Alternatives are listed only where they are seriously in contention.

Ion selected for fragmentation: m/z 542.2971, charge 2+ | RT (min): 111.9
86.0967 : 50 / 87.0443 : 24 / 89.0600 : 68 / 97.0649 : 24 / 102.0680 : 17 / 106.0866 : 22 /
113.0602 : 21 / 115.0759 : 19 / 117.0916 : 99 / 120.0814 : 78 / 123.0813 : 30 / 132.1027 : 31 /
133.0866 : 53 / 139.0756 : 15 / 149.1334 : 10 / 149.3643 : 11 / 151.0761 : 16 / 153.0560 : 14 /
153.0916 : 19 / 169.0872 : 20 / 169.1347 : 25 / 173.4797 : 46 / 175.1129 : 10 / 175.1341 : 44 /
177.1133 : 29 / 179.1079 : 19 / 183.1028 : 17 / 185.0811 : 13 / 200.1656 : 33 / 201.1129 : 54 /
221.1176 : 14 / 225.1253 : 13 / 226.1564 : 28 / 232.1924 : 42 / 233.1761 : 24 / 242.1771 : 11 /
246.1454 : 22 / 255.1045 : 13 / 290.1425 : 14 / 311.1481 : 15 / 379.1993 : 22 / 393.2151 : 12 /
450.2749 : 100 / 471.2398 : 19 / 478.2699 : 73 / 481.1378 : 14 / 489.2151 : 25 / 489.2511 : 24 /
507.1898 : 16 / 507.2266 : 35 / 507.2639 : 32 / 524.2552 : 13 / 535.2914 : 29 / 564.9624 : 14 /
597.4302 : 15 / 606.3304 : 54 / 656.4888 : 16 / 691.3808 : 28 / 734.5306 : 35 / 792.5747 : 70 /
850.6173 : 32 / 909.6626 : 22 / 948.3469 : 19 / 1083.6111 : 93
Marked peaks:
450.2749,a5
120.0814,imm. F
478.2699,b5
606.3304,y6
86.0967,imm. L/I
132.1027,y1
535.2914,b6
691.3808,b8
246.1454,y2
379.1993,b4
225.1253,b2
393.2151,y3
Peptide candidates:
* [Gln->pyro-Glu]-QLGPVGGVFNL [99%]
Mods: cyclisation to pyroglutamate on the N-terminus | Chemical formula: C51H78N12O14 | Calculated monoisotopic mass: 1082.5760 Da | Error: +3.3 ppm | Matched intensity: 26% | Bonds covered: 7 of 10 | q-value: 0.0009 | Neutral mass: 1082.580 Da

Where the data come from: Biological source: Homo sapiens. Sample details: run type: fraction series; strain: SK-N-MC expressing HLA-A*02:01; material: cells; health: Ewing sarcoma; treatment: untreated; extract: HLA class I peptides (bb7.2 immunoprecipitation); fraction: 4. Enzyme: none (no digestion step). MS/MS acquired on Orbitrap Fusion.